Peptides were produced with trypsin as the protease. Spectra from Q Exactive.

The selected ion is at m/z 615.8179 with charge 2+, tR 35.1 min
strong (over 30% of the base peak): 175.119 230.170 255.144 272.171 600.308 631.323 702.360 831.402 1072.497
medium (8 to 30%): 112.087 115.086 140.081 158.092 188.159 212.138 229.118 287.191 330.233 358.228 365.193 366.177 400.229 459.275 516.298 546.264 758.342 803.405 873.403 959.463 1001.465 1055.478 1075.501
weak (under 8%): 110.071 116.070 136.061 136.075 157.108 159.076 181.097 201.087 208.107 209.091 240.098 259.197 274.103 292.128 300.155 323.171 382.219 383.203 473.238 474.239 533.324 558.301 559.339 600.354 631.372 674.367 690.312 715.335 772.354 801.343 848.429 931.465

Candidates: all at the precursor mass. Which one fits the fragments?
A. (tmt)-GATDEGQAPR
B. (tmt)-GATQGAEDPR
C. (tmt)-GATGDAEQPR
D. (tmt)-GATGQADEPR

(C)
Matched b and y ions by option: 8 for A, 8 for B, 15 for C and 10 for D.

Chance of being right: 99%
Peak labels:
y1: 175.119
y2: 272.171
y3: 400.229
y5: 600.308
y6: 715.335
y7: 772.354
y8: 873.403
b1: 287.191
b2: 358.228
b3: 459.275
b4: 516.298
b5: 631.323
b6: 702.360
b7: 831.402
b8: 959.463
y1-H2O: 157.108
y1-NH3: 158.092
y2-NH3: 255.144
y3-H2O: 382.219
y3-NH3: 383.203
a1: 259.197
a2: 330.233
a6: 674.367
a7: 803.405
a8: 931.465
internal TG: 159.076
internal AE: 201.087
internal TGD: 274.103
R-NH3 immonium: 112.087
tag ion: 230.170